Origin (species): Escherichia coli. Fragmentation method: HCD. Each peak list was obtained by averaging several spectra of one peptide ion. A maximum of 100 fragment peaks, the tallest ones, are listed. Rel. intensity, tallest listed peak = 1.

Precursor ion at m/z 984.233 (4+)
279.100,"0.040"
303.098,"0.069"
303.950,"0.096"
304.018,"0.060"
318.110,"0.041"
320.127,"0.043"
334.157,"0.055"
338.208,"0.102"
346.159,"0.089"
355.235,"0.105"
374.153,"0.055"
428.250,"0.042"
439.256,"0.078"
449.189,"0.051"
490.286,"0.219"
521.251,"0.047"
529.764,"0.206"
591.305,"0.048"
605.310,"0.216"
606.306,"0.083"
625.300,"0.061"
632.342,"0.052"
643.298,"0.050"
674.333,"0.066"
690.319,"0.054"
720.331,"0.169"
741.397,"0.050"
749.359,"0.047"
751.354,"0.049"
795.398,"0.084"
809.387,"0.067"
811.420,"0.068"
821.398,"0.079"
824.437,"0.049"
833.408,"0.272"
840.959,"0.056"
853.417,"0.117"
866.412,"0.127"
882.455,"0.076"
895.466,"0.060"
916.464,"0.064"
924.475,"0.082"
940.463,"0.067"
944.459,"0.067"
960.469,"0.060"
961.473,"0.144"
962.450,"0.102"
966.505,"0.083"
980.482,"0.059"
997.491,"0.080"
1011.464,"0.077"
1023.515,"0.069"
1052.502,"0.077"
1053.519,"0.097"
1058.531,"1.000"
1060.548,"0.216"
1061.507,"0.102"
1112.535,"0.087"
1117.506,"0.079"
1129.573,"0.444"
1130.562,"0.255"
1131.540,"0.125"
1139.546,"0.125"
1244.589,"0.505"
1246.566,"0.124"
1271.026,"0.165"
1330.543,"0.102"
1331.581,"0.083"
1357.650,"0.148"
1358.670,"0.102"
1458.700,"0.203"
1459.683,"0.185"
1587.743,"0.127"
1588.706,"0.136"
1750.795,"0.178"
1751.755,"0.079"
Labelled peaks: 490.286 y4, 605.310 y5 +D, 720.331 y6 +D, 833.408 y7 +I, 961.473 y8 +Q, 1058.531 y9 +P, 529.764 y9++, 1129.573 y10 +A, 1244.589 y11 +D, 1357.650 y12 +I, 1458.700 y13 +T, 1587.743 y14 +E, 1750.795 y15 +Y, 355.235 b3 +QLL, 749.359 b13++, 944.459 y8-NH3, 521.251 y9-NH3++, 1112.535 y10-NH3, 1053.519 y18-NH3++, 338.208 b3-NH3, 439.256 b4-NH3, 428.250 internal KDAL, 606.306 y5 isotope, 1130.562 y10 isotope, 1358.670 y12 isotope, 1459.683 y13 isotope
Best candidate: QLLTDN[Deamidated]MDILHAMKDALMKYETIDAPQIDDLMAR
Estimated confidence: 90%
Close rivals: none close
Chemical formula: C169H277N43O56S4; Theoretical neutral mass: 3932.9032 Da; Matched intensity: 56%; Backbone bonds with an ion: 14 of 33; Protein's organism: Escherichia coli; Order not shown by the fragments: Q1-L3, T4-M13, K14-K19, L31-R34